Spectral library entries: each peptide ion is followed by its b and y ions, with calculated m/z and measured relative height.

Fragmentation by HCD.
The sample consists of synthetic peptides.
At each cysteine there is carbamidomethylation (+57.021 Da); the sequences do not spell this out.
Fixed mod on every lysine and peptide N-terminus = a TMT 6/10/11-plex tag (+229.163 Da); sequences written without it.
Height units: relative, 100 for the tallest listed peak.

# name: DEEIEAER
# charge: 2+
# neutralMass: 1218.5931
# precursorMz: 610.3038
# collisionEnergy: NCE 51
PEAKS
175.119;85% "y1" | 304.162;7% "y2" | 345.197;37% "b1" | 375.199;24% "y3" | 474.240;48% "b2"
504.241;5% "y4" | 603.282;100% "b3" | 617.325;8% "y5" | 716.366;17% "b4" | 746.368;3% "y6"
845.409;10% "b5" | 875.411;6% "y7"
$$$$

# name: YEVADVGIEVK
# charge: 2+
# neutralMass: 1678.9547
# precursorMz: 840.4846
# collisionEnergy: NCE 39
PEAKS
376.276;67% "y1" | 393.234;27% "b1" | 475.344;44% "y2" | 522.276;75% "b2" | 604.387;27% "y3"
621.345;34% "b3" | 692.382;22% "b4" | 717.471;7% "y4" | 774.492;29% "y5" | 807.409;100% "b5"
873.561;32% "y6" | 906.477;21% "b6" | 963.498;32% "b7" | 988.588;11% "y7" | 1059.625;15% "y8"
1076.583;12% "b8" | 1158.693;12% "y9" | 1205.625;18% "b9" | 1287.736;14% "y10" | 1304.694;6% "b10"
$$$$

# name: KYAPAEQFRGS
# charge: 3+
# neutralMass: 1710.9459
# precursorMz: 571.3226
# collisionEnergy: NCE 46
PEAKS
106.050;7% "y1" | 163.071;3% "y2" | 294.218;75% "b1^2" | 319.172;13% "y3" | 375.749;63% "b2^2"
411.268;100% "b3^2" | 459.794;19% "b4^2" | 466.241;16% "y4" | 495.313;50% "b5^2" | 559.834;33% "b6^2"
587.428;28% "b1" | 623.863;10% "b7^2" | 697.398;3% "b8^2" | 723.342;8% "y6" | 750.491;13% "b2"
794.379;18% "y7" | 821.529;12% "b3" | 891.432;37% "y8" | 962.469;13% "y9" | 1118.661;3% "b6"
1125.532;14% "y10"
$$$$

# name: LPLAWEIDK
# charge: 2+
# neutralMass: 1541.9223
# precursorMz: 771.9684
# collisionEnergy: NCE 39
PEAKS
343.254;100% "b1" | 376.276;69% "y1" | 491.303;20% "y2" | 553.391;14% "b3" | 600.845;4% "y8^2"
604.387;22% "y3" | 624.428;16% "b4" | 733.429;19% "y4" | 810.508;5% "b5" | 919.509;16% "y5"
939.550;7% "b6" | 990.546;13% "y6" | 1052.634;2% "b7" | 1103.630;3% "y7" | 1167.661;4% "b8"
1200.683;32% "y8"
$$$$

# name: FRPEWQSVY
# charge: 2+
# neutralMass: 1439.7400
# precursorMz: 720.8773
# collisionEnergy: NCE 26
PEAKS
182.081;9% "y1" | 281.150;5% "y2" | 368.182;2% "y3" | 377.239;2% "b1" | 380.221;6% "b4^2"
473.261;2% "b5^2" | 533.340;6% "b2" | 537.290;19% "b6^2" | 580.806;53% "b7^2" | 630.340;100% "b8^2"
682.320;2% "y5" | 759.435;9% "b4" | 908.415;3% "y7" | 945.514;4% "b5" | 1073.573;9% "b6"
1160.605;11% "b7"
$$$$

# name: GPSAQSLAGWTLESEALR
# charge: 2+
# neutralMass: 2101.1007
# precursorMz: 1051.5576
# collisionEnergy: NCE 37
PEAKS
175.119;100% "y1" | 287.192;83% "b1" | 288.203;13% "y2" | 359.240;64% "y3" | 384.244;6% "b2"
471.276;61% "b3" | 488.283;11% "y4" | 542.314;57% "b4" | 575.315;98% "y5" | 670.372;77% "b5"
704.357;14% "y6" | 757.404;62% "b6" | 817.441;17% "y7" | 870.488;59% "b7" | 908.465;4% "y17^2"
918.489;30% "y8" | 941.525;66% "b8" | 998.547;55% "b9" | 1104.568;14% "y9" | 1161.590;45% "y10"
1184.626;23% "b10" | 1232.627;44% "y11" | 1285.674;16% "b11" | 1345.711;18% "y12" | 1398.758;7% "b12"
1432.743;28% "y13" | 1527.800;6% "b13" | 1560.802;13% "y14" | 1631.839;5% "y15" | 1718.871;3% "y16"
1815.924;4% "y17"
$$$$

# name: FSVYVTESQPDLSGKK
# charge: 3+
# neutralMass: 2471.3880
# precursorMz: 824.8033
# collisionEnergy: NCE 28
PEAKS
376.276;1% "y1" | 377.239;1% "b1" | 464.271;1% "b2" | 495.839;7% "y5^2" | 563.339;2% "b3"
601.879;4% "y7^2" | 709.424;1% "y9^2" | 726.402;1% "b4" | 825.471;100% "b5"
$$$$

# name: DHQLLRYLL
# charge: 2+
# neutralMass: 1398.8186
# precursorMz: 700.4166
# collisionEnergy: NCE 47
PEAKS
132.102;5% "y1" | 245.186;5% "y2" | 345.197;97% "b1" | 362.203;34% "b4^2" | 418.745;3% "b5^2"
482.256;100% "b2" | 496.796;14% "b6^2" | 564.350;18% "y4" | 610.315;86% "b3" | 677.434;12% "y5"
723.399;34% "b4" | 790.519;9% "y6" | 836.483;14% "b5" | 918.577;11% "y7" | 1055.636;42% "y8"
$$$$

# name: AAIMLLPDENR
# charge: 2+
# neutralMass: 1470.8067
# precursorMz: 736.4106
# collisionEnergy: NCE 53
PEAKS
175.119;39% "y1" | 289.162;28% "y2" | 301.207;74% "b1" | 372.244;100% "b2" | 418.204;19% "y3"
485.328;71% "b3" | 533.231;1% "y4" | 616.369;31% "b4" | 630.284;4% "y5" | 729.453;4% "b5"
$$$$

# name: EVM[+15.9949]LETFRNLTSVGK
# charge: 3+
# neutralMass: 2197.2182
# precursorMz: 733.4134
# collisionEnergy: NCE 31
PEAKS
359.213;48% "b1" | 376.276;26% "y1" | 433.297;87% "y2" | 458.281;26% "b2" | 532.366;30% "y3"
552.340;4% "y8^2" | 605.317;17% "b3" | 619.398;52% "y4" | 625.875;22% "y9^2" | 626.334;22% "b8^2"
676.398;100% "y10^2" | 718.401;22% "b4" | 720.445;57% "y5" | 739.897;13% "b10^2" | 740.920;17% "y11^2"
790.421;13% "b11^2" | 797.462;26% "y12^2" | 833.529;22% "y6" | 833.937;9% "b12^2" | 847.443;39% "b5"
870.979;26% "y13^2" | 883.471;9% "b13^2" | 911.982;9% "b14^2" | 920.514;30% "y14^2" | 947.572;35% "y7"
1095.559;9% "b7"
$$$$

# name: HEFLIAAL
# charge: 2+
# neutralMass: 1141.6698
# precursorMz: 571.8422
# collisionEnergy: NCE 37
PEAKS
132.102;15% "y1" | 203.139;18% "y2" | 274.176;2% "y3" | 367.229;9% "b1" | 378.716;62% "b4^2"
435.258;11% "b5^2" | 470.776;4% "b6^2" | 496.272;28% "b2" | 643.340;71% "b3" | 756.424;100% "b4"
869.508;17% "b5" | 940.545;8% "b6" | 1011.582;1% "b7"
$$$$